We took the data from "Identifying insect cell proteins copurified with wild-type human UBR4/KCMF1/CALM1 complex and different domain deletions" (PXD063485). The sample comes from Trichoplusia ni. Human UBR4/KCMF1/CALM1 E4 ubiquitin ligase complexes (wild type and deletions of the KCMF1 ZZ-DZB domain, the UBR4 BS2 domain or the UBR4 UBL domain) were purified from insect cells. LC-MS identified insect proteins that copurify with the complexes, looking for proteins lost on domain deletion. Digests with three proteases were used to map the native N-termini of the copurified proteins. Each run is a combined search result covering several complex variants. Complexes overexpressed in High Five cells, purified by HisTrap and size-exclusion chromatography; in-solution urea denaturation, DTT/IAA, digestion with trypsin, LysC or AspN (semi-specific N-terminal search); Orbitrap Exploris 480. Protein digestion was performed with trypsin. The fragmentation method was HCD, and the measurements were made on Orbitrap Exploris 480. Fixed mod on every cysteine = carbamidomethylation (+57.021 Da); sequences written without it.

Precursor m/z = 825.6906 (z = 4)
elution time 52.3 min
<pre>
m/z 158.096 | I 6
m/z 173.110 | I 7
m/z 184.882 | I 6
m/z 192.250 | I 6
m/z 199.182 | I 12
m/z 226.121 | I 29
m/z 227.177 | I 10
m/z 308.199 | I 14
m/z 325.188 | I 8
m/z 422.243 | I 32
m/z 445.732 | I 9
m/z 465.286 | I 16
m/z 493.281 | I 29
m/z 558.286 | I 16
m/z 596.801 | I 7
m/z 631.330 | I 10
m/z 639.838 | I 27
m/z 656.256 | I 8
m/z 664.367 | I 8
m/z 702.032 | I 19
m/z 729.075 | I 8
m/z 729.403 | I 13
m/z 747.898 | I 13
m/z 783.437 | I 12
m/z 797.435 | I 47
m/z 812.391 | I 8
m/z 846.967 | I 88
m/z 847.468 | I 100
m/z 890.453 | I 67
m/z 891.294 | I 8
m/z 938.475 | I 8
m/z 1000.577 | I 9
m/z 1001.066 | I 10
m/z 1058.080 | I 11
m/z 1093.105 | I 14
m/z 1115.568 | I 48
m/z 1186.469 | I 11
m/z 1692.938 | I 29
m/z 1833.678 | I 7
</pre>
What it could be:
1. KPVEEVAEVVREEVVPPLNAPQPSELTTDK, tentative
Neutral mass: 3298.733 Da
Peaks accounted for: 226.121 (internal PQ), 308.199 (b3-NH3+), 325.188 (internal PLN), 422.243 (internal PPLN), 445.732 (y8++), 493.281 (internal PPLNA), 558.286 (y10++), 664.367 (b6-H2O+), 729.075 (b20+++), 729.403 (b20+++ iso1), 747.898 (b13++), 797.435 (b14++), 846.967 (b15++), 847.468 (b15++ iso1), 890.453 (y8+), 1000.577 (b18++), 1093.105 (b20++), 1115.568 (y10+), 1692.938 (b15+)